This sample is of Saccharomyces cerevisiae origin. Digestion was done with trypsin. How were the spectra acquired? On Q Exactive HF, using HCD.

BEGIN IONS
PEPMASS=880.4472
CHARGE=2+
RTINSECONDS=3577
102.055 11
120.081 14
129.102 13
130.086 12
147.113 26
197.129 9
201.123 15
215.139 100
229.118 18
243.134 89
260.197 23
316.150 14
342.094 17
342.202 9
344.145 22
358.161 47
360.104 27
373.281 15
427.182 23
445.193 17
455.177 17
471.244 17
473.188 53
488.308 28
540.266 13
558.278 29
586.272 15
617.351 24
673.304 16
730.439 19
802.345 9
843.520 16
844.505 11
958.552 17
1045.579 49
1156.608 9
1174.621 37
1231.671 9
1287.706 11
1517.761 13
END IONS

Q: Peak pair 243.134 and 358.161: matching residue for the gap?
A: Peak-to-peak difference 115.027; matches aspartate (D), residue mass 115.027.

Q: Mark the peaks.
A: 102.055 is immonium E, 129.102 is y1-H2O, 130.086 is y1-NH3, 147.113 is y1, 201.123 is internal-DL-CO, 215.139 is a2, 229.118 is internal-DL, 243.134 is b2, 260.197 is y2, 316.150 is internal-SDL, 342.094 is internal-EDD-H2O, 342.202 is internal-DLL, 344.145 is internal-DDL, 358.161 is b3, 360.104 is internal-EDD, 373.281 is y3, 445.193 is a4, 455.177 is b4-H2O, 471.244 is internal-DLLE, 473.188 is b4, 488.308 is y4, 558.278 is a5, 586.272 is b5, 617.351 is y5, 730.439 is y6, 802.345 is b7, 843.520 is y7, 958.552 is y8, 1045.579 is y9, 1156.608 is y10-H2O, 1174.621 is y10, 1287.706 is y11, 1517.761 is y13

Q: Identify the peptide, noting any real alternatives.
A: LEDDLESDLLEDIIK
Conf.: secure, 99%

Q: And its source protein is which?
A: N-terminal acetyltransferase A complex catalytic subunit ARD1 (ARD1, P07347), residues 216 to 230.

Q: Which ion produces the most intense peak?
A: The signal at m/z 215.139 is annotated a2: the first 2 residues (LE), charge 1+, minus CO.

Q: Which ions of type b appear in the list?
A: b2, b3, b4, b5 and b7.